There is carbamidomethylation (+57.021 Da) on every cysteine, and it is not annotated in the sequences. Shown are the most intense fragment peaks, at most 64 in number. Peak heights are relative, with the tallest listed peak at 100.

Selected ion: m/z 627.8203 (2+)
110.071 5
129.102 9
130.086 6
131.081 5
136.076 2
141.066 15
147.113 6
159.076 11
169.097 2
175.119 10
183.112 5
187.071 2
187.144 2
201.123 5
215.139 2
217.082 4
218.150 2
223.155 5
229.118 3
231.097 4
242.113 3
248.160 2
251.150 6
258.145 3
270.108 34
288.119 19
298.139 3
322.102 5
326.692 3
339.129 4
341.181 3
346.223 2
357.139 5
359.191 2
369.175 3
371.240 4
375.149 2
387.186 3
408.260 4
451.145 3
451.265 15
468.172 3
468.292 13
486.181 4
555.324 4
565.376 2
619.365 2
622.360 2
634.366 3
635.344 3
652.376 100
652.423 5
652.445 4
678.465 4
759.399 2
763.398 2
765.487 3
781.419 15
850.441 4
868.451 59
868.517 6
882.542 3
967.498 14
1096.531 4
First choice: GTEVSEPSPPVR (confident)
Modified residues: none
Chemical formula: C53H87N15O20
Precursor error: +0.7 ppm
Organism: Homo sapiens
Residues whose order the peaks leave open: G1-T2, P10-V11
Annotation:
  131.081 a2
  141.066 b2-H2O
  159.076 b2
  175.119 y1
  201.123 EV-CO internal
  217.082 SE internal
  229.118 EV internal
  231.097 TE internal
  270.108 b3-H2O
  288.119 b3
  326.692 y6^2+
  359.191 a4
  369.175 b4-H2O
  371.240 y3
  387.186 b4
  451.265 y4-NH3
  468.292 y4
  555.324 y5
  634.366 y6-H2O
  635.344 y6-NH3
  652.376 y6
  781.419 y7
  850.441 y8-H2O
  868.451 y8

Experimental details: Organism of origin: Homo sapiens. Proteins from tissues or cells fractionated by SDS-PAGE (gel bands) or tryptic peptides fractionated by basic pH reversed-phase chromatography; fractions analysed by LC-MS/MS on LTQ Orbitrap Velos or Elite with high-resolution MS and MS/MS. Digestion was done with trypsin. The fragments were produced by HCD.